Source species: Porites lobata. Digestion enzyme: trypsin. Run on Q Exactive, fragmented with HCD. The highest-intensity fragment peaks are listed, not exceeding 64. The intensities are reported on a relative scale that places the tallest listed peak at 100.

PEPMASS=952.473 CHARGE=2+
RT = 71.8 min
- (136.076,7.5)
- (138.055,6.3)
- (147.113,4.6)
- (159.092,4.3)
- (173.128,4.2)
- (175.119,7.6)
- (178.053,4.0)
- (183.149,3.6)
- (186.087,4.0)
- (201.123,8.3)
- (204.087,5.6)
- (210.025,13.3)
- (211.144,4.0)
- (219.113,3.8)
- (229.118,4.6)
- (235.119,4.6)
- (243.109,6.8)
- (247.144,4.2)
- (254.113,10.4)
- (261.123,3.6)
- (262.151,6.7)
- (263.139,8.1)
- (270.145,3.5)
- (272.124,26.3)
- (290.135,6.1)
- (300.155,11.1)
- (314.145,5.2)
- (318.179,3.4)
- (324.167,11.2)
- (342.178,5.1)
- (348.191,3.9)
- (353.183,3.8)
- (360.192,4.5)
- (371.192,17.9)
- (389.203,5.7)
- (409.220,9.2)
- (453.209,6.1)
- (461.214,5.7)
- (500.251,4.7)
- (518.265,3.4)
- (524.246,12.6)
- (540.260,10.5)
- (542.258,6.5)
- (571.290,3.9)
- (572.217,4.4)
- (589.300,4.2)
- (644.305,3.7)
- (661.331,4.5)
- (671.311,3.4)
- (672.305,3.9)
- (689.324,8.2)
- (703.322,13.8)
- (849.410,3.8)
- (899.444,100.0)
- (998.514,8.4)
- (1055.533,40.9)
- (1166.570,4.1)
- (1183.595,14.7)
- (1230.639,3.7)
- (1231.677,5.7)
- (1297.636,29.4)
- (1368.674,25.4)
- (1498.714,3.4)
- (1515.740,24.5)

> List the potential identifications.
TSTVFANQGVPVYMFSR (prob. 99%)

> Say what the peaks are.
899.444 [y7], 1055.533 [y9], 1297.636 [y11], 272.124 [b3-H2O], 1368.674 [y12], 1515.740 [y13], 371.192 [b4-H2O], 1183.595 [y10], 703.322 [y5], 540.260 [y4], 409.220 [y3], 998.514 [y8], 201.123 [int. TV], 263.139 [int. VY], 175.119 [y1], 136.076 [immonium Y], 243.109 [int. NQ], 262.151 [y2], 290.135 [b3], 461.214 [int. FANQ], 389.203 [b4], 314.145 [int. ANQ], 360.192 [int. PVY], 173.128 [int. TV-CO], 247.144 [int. VF], 589.300 [b6-H2O], 1166.570 [y10-NH3], 186.087 [int. AN], 348.191 [int. TVF], 219.113 [int. FA], 849.410 [b8], 1498.714 [y13-NH3], 518.265 [b5-H2O], 318.179 [int. VFA]

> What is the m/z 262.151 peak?
For m/z 262.151, the assignment is y2: the last 2 residues (SR), charge 1+.